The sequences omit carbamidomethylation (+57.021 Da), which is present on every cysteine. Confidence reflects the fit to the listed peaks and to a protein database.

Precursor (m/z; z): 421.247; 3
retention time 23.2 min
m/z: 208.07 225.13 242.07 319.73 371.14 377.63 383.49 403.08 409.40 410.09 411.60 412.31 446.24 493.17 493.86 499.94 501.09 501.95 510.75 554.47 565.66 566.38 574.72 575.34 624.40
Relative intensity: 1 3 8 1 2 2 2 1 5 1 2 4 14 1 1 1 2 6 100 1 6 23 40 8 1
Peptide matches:
#1 IQETR[Label:13C(6)15N(4)]PLSATK[Label:13C(6)15N(2)] (prob. 0.99)
Chemical formula: C41[13C]12H94N10[15N]6O18; Monoisotopic mass: 1260.7157 Da; Matched intensity: 73%; Backbone bonds with an ion: 3 of 10; Protein: Small ribosomal subunit protein uS17 (rpsQ, A6QJ83); Residues: 63-73
Peaks accounted for: 446.24 is y8²⁺ | 510.75 is y9²⁺ +E | 574.72 is y10²⁺ +Q | 242.07 is b2 +IQ | 371.14 is b3 +E | 501.95 is y9-H2O²⁺ | 225.13 is b2-NH3

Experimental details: Species sampled: Staphylococcus aureus subsp. aureus str. Newman. Digestion protease: trypsin. Fragmentation type: CID. Fragments were measured at unit resolution, so match them within 0.5 m/z.